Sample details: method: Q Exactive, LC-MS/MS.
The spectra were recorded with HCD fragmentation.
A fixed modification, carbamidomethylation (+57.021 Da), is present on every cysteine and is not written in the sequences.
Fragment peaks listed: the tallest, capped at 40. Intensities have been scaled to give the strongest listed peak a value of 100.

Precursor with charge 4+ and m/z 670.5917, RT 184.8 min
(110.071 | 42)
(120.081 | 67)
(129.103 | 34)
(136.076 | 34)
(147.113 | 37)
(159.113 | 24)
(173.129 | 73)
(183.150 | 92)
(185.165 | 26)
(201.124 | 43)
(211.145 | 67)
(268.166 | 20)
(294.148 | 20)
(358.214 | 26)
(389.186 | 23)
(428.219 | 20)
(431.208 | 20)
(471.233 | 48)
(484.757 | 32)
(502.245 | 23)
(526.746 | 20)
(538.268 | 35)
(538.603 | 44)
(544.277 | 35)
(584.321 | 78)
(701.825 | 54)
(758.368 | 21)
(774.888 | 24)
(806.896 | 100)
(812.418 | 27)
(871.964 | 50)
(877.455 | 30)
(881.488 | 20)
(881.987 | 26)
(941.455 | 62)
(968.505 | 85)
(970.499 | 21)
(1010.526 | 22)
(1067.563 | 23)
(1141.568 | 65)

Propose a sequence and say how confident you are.
IYHGIPMVGVPLFADQPDNIAHM[+15.9949]K (0.99)

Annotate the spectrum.
147.11 -> y_1; 294.15 -> y_2; 431.21 -> y_3; 502.25 -> y_4; 941.46 -> y_8; 701.83 -> y_12^2+; 758.37 -> y_13^2+; 806.90 -> y_14^2+; 538.27 -> y_14^3+; 471.23 -> b_4; 584.32 -> b_5; 812.42 -> b_7; 968.51 -> b_9; 484.76 -> b_9^2+; 1067.56 -> b_10; 129.10 -> y_1-H2O; 877.46 -> y_8-CH4SO; 526.75 -> y_9-NH3^2+; 183.15 -> internal IP-CO; 211.15 -> internal IP; 268.17 -> internal GIP; 358.21 -> internal PLF; 544.28 -> internal PLFAD; 110.07 -> imm(H); 120.08 -> imm(F); 136.08 -> imm(Y); 538.60 -> y_14^3+ M+1

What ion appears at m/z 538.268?
The peak at m/z 538.268 is the ion y_14^3+, which here means the last 14 residues (PLFADQPDNIAHMK), charge 3+.

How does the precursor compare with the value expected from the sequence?
Error +1.0 ppm vs. calculated m/z 670.5910.